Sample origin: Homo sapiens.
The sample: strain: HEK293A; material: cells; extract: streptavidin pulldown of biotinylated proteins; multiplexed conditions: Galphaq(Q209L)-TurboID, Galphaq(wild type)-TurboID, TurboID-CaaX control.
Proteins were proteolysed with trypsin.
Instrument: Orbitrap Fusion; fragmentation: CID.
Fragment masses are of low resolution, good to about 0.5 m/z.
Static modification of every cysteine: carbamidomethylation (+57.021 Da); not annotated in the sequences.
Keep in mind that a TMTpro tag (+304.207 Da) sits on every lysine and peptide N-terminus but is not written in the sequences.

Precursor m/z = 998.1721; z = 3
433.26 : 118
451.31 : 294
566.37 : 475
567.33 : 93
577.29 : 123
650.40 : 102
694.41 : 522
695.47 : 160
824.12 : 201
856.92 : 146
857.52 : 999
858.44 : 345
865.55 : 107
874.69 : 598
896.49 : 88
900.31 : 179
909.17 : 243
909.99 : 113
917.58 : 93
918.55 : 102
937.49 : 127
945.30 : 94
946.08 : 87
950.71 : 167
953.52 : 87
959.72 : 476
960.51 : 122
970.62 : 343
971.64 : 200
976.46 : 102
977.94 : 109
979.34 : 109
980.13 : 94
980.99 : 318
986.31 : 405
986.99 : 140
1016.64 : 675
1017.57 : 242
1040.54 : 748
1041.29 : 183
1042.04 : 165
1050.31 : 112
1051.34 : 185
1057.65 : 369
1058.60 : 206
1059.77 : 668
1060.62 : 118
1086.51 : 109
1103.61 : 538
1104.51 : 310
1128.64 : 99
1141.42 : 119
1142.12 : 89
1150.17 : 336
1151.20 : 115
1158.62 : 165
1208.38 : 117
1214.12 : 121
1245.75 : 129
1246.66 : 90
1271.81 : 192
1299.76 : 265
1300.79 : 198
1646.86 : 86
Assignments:
* 451.31 = y(1)
* 566.37 = y(2)
* 694.41 = y(3)
* 857.52 = y(4)
* 970.62 = y(5)
* 1057.65 = y(6)
* 1158.62 = y(7)
* 1245.75 = y(8)
* 577.29 = b(3)
* 917.58 = b(6)
* 1016.64 = b(7)
* 1103.61 = b(8)
* 1299.76 = b(10)
* 1646.86 = b(13)
* 824.12 = b(13)(2+)
* 874.69 = b(14)(2+)
* 1150.17 = b(19)(2+)
* 1214.12 = b(20)(2+)
* 1086.51 = b(8)-NH3
* 865.55 = b(14)-H2O(2+)
* 909.17 = b(15)-H2O(2+)
* 959.72 = b(16)-H2O(2+)
* 1059.77 = b(18)-H2O(2+)
* 433.26 = b(1) or y(1)-H2O
* 1271.81 = b(21)(2+) or y(21)-H2O(2+)
* 567.33 = y(2)+i
* 695.47 = y(3)+i
* 858.44 = y(4)+i
* 971.64 = y(5)+i
* 1017.57 = b(7)+i
* 1058.60 = y(6)+i
* 1104.51 = b(8)+i
* 1246.66 = y(8)+i
* 1300.79 = b(10)+i
Call: QGSPDQVSPVSEMTSTSLYQDK 99%
Modifications: only the fixed ones
Formula: C115[13C]14H208N28[15N]4O46S
Theoretical neutral mass: 2991.4992 Da
Intensity explained: 68%
Bond coverage: 14 of 21
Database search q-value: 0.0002
Protein: Microtubule-associated protein 1B (MAP1B, P46821)
Order not fixed by the main ion series: Q1-S3, P4-Q6, P9-V10, S11-M13